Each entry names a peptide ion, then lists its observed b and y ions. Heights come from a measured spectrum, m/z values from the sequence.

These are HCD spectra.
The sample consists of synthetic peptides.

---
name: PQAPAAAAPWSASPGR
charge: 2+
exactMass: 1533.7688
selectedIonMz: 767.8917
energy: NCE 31
mz_values: [175.119, 226.119, 297.156, 329.193, 394.208, 416.225, 429.217, 465.246, 487.262, 536.283, 574.294, 607.320, 619.817, 655.336, 678.357, 760.374, 857.426, 928.464, 999.501, 1070.538, 1141.575, 1238.628, 1309.665, 1437.723]
intensity_values: [5, 100, 71, 8, 3, 6, 2, 5, 3, 6, 5, 5, 6, 3, 4, 4, 54, 21, 21, 13, 9, 81, 28, 2]
label: ["y1", "b2", "b3", "y3", "b4", "y4", "y8^2+", "b5", "y5", "b6", "y6", "b7", "y13^2+", "y14^2+", "b8", "y7", "y8", "y9", "y10", "y11", "y12", "y13", "y14", "y15"]

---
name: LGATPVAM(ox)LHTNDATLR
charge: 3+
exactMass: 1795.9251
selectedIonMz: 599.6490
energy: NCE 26
mz_values: [171.113, 175.119, 242.150, 343.198, 460.288, 629.814, 679.348, 689.358, 727.875, 778.398, 790.405, 813.917, 842.428, 927.464, 1040.548]
intensity_values: [10, 1, 8, 9, 2, 8, 5, 1, 100, 12, 3, 8, 21, 3, 1]
label: ["b2", "y1", "b3", "b4", "y4", "y11^2+", "y12^2+", "y6", "y13^2+", "y14^2+", "y7", "y15^2+", "y16^2+", "y8", "y9"]

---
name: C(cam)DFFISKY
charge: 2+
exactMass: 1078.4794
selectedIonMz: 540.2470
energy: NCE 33
mz_values: [182.081, 276.065, 310.176, 397.208, 423.133, 510.292, 570.202, 657.361, 683.286, 770.318, 804.429, 919.456]
intensity_values: [29, 100, 43, 69, 96, 33, 24, 34, 3, 3, 21, 12]
label: ["y1", "b2", "y2", "y3", "b3", "y4", "b4", "y5", "b5", "b6", "y6", "y7"]

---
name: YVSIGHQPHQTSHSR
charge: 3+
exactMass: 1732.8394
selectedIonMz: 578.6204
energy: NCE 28
mz_values: [263.139, 350.171, 393.201, 475.234, 587.290, 607.792, 636.303, 692.845, 715.348, 736.361, 736.855, 785.394, 785.895, 949.460]
intensity_values: [16, 3, 1, 1, 3, 5, 25, 10, 5, 100, 80, 8, 5, 14]
label: ["b2", "b3", "b7^2+", "y8^2+", "y5", "y10^2+", "y11^2+", "y12^2+", "y6", "y13^2+", "b13^2+", "b7", "y14^2+", "y8"]

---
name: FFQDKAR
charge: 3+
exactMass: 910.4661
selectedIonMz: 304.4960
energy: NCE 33
mz_values: [175.119, 187.629, 246.156, 374.251, 382.706, 489.278, 617.337]
intensity_values: [60, 6, 57, 80, 7, 100, 59]
label: ["y1", "y3^2+", "y2", "y3", "y6^2+", "y4", "y5"]

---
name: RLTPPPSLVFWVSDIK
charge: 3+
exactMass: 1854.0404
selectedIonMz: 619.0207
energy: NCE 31
mz_values: [147.113, 234.650, 260.197, 270.192, 283.176, 331.703, 371.240, 374.205, 375.224, 431.761, 447.740, 462.256, 468.293, 481.295, 554.829, 561.324, 565.346, 647.869, 694.385, 697.403, 747.404, 749.430, 862.515, 894.472, 961.583, 993.540, 1106.625, 1108.651, 1193.656, 1290.709]
intensity_values: [15, 12, 34, 2, 22, 7, 37, 3, 24, 12, 8, 40, 10, 17, 6, 62, 3, 8, 2, 1, 83, 58, 95, 100, 37, 28, 5, 15, 6, 4]
label: ["y1", "b4^2+", "y2", "b2", "b5^2+", "b6^2+", "b3", "y6^2+", "y3", "b8^2+", "y7^2+", "y4", "b4", "b9^2+", "b10^2+", "y5", "b5", "b11^2+", "y12^2+", "b12^2+", "y6", "b7", "b8", "y7", "b9", "y8", "y9", "b10", "y10", "y11"]